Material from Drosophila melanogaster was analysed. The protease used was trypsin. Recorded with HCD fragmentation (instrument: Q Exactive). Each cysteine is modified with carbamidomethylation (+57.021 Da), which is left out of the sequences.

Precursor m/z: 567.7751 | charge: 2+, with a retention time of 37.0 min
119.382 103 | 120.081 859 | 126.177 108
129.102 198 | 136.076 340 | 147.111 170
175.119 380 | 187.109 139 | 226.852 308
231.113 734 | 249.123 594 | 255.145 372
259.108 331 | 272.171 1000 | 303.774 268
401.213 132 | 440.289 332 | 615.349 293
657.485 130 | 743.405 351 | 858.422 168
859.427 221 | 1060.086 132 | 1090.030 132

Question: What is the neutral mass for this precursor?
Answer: From (m/z − 1.00728) × 2 we get 1133.536 Da.

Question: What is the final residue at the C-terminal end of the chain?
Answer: That is arginine (R).

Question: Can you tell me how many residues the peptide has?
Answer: Number of residues: 10.

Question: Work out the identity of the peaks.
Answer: 120.08 immonium F | 175.12 y1 | 249.12 a2 | 255.15 y2-NH3 | 259.11 b2-H2O | 272.17 y2 | 401.21 y3 | 615.35 y5 | 743.41 y7 | 858.42 y8

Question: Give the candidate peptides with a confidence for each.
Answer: EFDGATLEPR (99%)

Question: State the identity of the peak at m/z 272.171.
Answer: The m/z 272.171 peak is y2, meaning the last 2 residues (PR), charge 1+.

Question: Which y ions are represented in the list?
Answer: y1, y2, y3, y5, y7 and y8.

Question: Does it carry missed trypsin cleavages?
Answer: No missed cleavages.